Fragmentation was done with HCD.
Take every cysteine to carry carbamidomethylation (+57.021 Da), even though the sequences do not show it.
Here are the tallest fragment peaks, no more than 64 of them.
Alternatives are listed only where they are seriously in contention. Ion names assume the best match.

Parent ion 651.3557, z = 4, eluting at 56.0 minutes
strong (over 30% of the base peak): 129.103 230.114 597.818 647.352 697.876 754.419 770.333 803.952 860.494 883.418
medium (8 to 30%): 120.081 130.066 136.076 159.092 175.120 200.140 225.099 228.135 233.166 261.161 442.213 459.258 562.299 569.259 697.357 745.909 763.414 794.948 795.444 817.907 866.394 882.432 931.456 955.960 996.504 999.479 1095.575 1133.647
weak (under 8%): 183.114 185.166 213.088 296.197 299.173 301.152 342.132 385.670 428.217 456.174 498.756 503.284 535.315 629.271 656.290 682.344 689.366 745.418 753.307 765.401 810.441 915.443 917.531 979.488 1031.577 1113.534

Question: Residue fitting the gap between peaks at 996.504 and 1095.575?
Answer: The gap is 99.071, which matches valine (V), residue mass 99.068.

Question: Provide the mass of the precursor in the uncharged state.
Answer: 2601.394 Da [(m/z − 1.00728) × 4].

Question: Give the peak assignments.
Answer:
- 175.120: y1
- 535.315: y4
- 765.401: y6
- 562.299: y9^2
- 597.818: y10^2
- 647.352: y11^2
- 697.876: y12^2
- 754.419: y13^2
- 503.284: y13^3
- 803.952: y14^2
- 860.494: y15^2
- 1031.577: y18^2
- 763.414: y20^3
- 656.290: b6
- 770.333: b7
- 385.670: b7^2
- 883.418: b8
- 442.213: b8^2
- 996.504: b9
- 498.756: b9^2
- 1095.575: b10
- 689.366: y12-NH3^2
- 745.418: y13-H2O^2
- 745.909: y13-NH3^2
- 794.948: y14-H2O^2
- 795.444: y14-NH3^2
- 753.307: b7-NH3
- 866.394: b8-NH3
- 200.140: int(AK)
- 228.135: int(NL)
- 342.132: int(PED)
- 456.174: int(PEDN)
- 569.259: int(PEDNL)
- 682.344: int(PEDNLL)
- 120.081: Imm-F

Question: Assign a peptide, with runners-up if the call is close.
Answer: DAKPEDNLLVLTVATKETEGFRR
ID confidence: high

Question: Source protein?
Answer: Procollagen-lysine,2-oxoglutarate 5-dioxygenase 1 (PLOD1, Q02809), residues 21 to 43.

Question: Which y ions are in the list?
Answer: y1, y4, y6, y9, y10, y11, y12, y13, y14, y15, y18 and y20.

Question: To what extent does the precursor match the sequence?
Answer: Calc. m/z 651.3513, error +6.7 ppm.

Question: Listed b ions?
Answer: b6, b7, b8, b9 and b10.